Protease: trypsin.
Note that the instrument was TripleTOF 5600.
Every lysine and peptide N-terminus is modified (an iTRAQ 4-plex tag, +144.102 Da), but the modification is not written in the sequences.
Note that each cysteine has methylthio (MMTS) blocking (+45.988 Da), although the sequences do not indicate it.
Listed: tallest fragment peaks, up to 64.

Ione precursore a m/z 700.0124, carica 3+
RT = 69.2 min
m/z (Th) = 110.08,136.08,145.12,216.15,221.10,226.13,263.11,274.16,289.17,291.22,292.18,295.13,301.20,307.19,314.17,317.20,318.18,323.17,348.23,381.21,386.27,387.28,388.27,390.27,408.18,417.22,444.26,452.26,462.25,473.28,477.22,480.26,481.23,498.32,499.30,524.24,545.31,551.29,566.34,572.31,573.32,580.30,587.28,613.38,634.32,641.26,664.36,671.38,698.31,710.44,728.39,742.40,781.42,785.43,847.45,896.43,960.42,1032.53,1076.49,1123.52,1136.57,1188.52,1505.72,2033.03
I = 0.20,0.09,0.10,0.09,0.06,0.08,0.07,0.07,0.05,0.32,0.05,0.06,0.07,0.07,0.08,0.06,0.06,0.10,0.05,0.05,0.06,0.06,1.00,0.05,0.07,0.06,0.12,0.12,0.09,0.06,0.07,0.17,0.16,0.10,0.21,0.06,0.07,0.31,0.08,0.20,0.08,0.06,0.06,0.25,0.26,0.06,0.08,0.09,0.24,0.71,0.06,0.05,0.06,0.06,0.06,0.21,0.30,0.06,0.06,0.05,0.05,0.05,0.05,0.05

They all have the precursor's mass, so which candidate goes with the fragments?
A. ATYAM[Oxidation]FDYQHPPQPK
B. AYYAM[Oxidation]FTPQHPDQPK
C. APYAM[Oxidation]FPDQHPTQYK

Option A. Matched b and y ion counts: 10 for A, 3 for B and 2 for C.

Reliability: 0.99
Explained peaks: 136.08 [Imm-Y], 216.15 [b1], 291.22 [y1], 307.19 [y4 2+], 317.20 [b2], 323.17 [PPQ internal], 388.27 [y2], 452.26 [a3], 462.25 [b3-H2O], 480.26 [b3], 498.32 [y3-H2O], 499.30 [y3-NH3], 551.29 [b4], 613.38 [y4], 710.44 [y5], 896.43 [b7-CH4SO], 960.42 [b7]